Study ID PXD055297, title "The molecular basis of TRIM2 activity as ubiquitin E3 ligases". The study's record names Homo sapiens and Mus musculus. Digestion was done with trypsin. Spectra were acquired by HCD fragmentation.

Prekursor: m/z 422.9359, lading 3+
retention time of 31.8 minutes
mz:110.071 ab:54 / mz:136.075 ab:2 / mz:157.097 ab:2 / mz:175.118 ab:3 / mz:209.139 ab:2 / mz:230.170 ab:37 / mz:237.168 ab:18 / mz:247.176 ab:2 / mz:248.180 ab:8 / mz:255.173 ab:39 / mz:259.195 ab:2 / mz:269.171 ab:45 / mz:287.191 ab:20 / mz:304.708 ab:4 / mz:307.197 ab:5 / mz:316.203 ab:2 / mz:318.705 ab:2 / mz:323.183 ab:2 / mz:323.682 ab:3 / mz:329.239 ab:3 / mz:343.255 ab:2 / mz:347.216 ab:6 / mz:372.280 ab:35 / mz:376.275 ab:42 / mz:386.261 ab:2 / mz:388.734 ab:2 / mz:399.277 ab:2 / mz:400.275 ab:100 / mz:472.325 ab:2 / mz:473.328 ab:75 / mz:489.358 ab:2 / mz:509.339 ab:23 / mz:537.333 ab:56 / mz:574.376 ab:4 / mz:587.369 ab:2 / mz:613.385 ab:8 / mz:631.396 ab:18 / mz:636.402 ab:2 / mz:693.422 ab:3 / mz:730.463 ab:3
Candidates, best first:
- [TMT6plex]-GLHVGTPK[TMT6plex] | 99%
PTMs: a TMT 6/10/11-plex tag on the N-terminus and a TMT 6/10/11-plex tag on K8
Chemical formula: C52[13C]8H101N13[15N]2O14
Error: -0.2 ppm
Backbone bonds with an ion: 7 of 7
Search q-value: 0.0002
Measured neutral mass: 1265.786 Da
Interpreted peaks: 376.275: y(1); 473.328: y(2); 237.168: y(2)^2; 574.376: y(3); 631.396: y(4); 316.203: y(4)^2; 730.463: y(5); 287.191: b(1); 400.275: b(2); 537.333: b(3); 269.171: b(3)^2; 636.402: b(4); 318.705: b(4)^2; 693.422: b(5); 347.216: b(5)^2; 613.385: y(4)-H2O; 307.197: y(4)-H2O^2; 388.734: b(6)-H2O^2; 259.195: a(1); 372.280: a(2); 509.339: a(3); 157.097: internal VG; 110.071: H immonium; 230.170: cleaved tag